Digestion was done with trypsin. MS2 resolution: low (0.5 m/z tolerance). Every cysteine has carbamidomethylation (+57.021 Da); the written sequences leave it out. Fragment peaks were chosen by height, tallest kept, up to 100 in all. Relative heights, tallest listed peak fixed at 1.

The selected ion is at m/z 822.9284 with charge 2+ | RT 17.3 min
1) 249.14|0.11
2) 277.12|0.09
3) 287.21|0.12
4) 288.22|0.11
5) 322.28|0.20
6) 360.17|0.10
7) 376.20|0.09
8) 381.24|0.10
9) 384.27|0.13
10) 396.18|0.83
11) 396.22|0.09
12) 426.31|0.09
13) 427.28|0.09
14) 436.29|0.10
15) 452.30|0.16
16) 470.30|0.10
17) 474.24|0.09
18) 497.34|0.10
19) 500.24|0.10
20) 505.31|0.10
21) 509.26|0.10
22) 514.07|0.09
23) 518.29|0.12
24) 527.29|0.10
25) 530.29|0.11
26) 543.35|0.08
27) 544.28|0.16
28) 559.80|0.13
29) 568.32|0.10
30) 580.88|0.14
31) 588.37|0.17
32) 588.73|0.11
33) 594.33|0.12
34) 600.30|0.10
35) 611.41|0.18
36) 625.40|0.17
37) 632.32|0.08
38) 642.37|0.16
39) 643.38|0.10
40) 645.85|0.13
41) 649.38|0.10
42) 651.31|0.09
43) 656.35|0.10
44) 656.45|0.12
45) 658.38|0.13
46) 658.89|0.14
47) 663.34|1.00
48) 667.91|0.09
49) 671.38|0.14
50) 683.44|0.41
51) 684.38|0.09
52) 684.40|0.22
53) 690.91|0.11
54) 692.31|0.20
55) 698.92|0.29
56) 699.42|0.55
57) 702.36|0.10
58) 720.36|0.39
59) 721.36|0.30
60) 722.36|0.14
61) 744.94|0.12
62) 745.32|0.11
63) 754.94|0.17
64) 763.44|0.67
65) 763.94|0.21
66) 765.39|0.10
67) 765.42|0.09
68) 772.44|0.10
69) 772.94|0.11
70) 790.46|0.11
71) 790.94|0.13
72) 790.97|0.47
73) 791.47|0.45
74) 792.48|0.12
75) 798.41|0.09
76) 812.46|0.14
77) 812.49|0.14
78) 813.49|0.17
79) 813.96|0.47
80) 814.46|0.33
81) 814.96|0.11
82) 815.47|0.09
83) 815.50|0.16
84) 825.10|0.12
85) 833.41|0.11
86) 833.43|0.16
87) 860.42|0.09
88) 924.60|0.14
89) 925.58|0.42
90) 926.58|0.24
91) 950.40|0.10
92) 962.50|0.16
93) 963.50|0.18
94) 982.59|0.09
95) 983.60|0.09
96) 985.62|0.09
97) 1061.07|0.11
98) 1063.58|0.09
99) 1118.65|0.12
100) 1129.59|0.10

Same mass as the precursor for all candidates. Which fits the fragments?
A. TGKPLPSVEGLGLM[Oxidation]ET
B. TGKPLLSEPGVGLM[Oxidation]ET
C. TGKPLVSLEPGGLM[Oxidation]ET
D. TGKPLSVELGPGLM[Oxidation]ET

TGKPLSVELGPGLM[Oxidation]ET, choice D.

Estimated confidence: 0.99
Fragment annotation: y2 249.14, b3 287.21, b4 384.27, y3 396.18, b5 497.34, y4 509.26, y6 663.34, b7 683.44, b7 isotope 684.38, y7-H2O 702.36, y7 720.36, b15^2+ or y15-H2O^2+ 763.44, b8 812.49, prec-H2O^2+ 813.96, y8 833.43, b9 925.58, b9 isotope 926.58, y9 962.50, b10 982.59, b12-H2O 1118.65